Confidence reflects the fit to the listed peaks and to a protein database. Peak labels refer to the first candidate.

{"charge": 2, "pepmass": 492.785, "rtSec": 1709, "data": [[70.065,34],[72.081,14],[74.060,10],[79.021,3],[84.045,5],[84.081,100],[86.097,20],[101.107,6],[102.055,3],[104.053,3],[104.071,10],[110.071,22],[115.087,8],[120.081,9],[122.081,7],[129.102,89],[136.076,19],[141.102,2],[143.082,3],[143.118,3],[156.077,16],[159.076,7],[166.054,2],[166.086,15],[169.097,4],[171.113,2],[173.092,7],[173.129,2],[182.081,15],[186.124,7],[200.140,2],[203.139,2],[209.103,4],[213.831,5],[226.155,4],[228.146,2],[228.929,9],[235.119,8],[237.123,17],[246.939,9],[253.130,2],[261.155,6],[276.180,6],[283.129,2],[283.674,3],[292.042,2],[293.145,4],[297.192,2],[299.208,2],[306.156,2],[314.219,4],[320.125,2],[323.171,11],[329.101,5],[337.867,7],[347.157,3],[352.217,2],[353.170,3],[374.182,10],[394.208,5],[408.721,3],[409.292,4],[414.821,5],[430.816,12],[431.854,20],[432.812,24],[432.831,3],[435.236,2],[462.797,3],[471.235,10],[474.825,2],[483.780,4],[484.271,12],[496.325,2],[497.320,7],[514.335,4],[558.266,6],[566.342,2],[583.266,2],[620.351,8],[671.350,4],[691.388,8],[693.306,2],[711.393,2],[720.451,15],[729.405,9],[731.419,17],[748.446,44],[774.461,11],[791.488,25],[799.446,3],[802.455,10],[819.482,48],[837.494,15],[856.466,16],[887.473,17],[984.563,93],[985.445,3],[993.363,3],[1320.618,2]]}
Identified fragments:
m/z 166.086: y1+
m/z 237.123: y2+
m/z 374.182: y3+
m/z 471.235: y4+
m/z 558.266: y5+
m/z 671.350: y6+
m/z 799.446: y7+
m/z 856.466: y8+
m/z 186.124: b2+
m/z 314.219: b3+
m/z 514.335: b5+
m/z 748.446: b7+
m/z 819.482: b8+
m/z 169.097: b2-NH3+
m/z 297.192: b3-NH3+
m/z 409.292: b4-H2O+
m/z 496.325: b5-H2O+
m/z 731.419: b7-NH3+
m/z 802.455: b8-NH3+
m/z 101.107: a1+
m/z 720.451: a7+
m/z 791.488: a8+
m/z 483.780: prec-H2O++
m/z 484.271: prec-NH3++
m/z 984.563: prec+
m/z 299.208: int(GKL)
m/z 306.156: int(PHA)
m/z 435.236: int(LSPH)
m/z 70.065: imm. P
m/z 84.081: imm. K-NH3
m/z 86.097: imm. L/I
m/z 110.071: imm. H
m/z 120.081: imm. F
Best hit: KGKLSPHAF
Confidence in the match: very strong, 99%
Modifications: none; Chemical formula: C46H73N13O11; Calculated monoisotopic mass: 983.5553 Da; Share of listed intensity explained: 54%; Bond coverage: 8 of 8; Source protein: Trans-Golgi network integral membrane protein 2 (TGOLN2, O43493); Protein positions: 286-294; Protein's organism: Homo sapiens; Observed mass: 983.555 Da; Order taken from the database: none

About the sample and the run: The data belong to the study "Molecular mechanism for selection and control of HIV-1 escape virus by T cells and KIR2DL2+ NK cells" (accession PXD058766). Species listed for the study: Homo sapiens and Human immunodeficiency virus 1. Recorded for this sample: strain: CD4.221-C*12:02; material: B lymphoblastoid cells; treatment: HIV-1 NL4-3 PolV472A infection; genotype: virus Pol V472A mutant; time: 3 days post infection; extract: HLA class I peptides (W6/32 immunoprecipitation); fraction: odd fraction pool. The peptides went into the measurement without being digested by a protease. Measurements were performed with Q Exactive HF as the instrument.